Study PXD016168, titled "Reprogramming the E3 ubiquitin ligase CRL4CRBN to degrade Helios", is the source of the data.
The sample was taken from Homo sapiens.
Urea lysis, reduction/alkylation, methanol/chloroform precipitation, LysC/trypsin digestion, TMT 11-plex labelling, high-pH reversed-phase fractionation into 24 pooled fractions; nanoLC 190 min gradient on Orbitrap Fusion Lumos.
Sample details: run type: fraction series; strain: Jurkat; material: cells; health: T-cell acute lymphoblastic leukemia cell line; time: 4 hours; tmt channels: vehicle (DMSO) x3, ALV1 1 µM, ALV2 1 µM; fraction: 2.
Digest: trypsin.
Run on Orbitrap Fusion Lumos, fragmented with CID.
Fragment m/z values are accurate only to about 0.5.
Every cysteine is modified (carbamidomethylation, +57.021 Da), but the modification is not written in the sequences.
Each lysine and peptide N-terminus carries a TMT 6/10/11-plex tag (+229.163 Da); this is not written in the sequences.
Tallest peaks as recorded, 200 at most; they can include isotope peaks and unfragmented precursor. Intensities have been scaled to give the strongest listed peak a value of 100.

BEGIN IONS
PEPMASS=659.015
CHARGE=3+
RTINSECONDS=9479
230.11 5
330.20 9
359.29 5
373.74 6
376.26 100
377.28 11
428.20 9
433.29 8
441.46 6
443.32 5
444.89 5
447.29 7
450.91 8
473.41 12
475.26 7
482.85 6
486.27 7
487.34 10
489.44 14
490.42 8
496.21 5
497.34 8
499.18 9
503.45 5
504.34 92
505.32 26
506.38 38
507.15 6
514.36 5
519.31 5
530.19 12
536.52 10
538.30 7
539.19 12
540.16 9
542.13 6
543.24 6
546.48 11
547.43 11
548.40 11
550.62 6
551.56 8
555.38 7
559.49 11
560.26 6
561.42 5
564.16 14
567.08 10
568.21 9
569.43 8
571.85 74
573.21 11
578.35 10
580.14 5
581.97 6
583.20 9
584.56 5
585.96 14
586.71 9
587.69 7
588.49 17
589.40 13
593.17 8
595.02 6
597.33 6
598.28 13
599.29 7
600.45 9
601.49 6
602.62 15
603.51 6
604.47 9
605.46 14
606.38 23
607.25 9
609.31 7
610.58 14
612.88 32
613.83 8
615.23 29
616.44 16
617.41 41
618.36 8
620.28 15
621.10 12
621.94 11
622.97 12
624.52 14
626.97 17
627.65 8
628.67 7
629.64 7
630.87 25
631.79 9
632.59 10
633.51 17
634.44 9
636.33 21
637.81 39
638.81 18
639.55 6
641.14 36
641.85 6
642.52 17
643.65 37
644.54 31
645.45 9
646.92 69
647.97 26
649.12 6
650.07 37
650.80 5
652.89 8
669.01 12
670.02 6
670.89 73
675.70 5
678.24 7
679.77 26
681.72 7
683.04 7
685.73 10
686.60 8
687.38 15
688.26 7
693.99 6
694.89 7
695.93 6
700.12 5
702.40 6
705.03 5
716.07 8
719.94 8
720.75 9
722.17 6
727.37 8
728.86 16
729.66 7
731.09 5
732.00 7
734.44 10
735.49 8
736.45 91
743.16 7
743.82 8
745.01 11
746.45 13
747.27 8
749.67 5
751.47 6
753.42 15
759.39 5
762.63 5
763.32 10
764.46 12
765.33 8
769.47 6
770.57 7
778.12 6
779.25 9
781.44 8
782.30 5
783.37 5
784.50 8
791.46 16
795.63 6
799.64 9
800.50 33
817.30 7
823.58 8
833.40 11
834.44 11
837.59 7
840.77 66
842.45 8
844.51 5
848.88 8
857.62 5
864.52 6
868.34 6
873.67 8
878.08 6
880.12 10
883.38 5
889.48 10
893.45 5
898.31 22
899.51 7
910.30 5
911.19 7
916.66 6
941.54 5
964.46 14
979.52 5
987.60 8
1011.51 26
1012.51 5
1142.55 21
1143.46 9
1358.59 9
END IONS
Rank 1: FM(+15.99)ATSDLMSELQK
Reliability: 0.99
Next best: none
Modifications: oxidation on M2
Matched intensity: 29%
Bond coverage: 6 of 12
Source protein: Cullin-associated NEDD8-dissociated protein 2 (CAND2, O75155)
Position in protein: 24-36
Taxon: Homo sapiens
Ions assigned: y1-NH3 = 359.29, y1 = 376.26, y2-NH3 = 487.34, y2 = 504.34, y2 13C = 505.32, b7++ = 506.38, b8++ = 571.85, b9++ = 615.23, y3 = 617.41, y3 13C = 618.36, b10-H2O++ = 670.89, b10++ = 679.77, b11++ = 736.45, y4 = 746.45, y4 13C = 747.27, b12++ = 800.50, y5 = 833.40, y6 = 964.46, b7 = 1011.51, b7 13C = 1012.51, b8 = 1142.55, b8 13C = 1143.46, b10 = 1358.59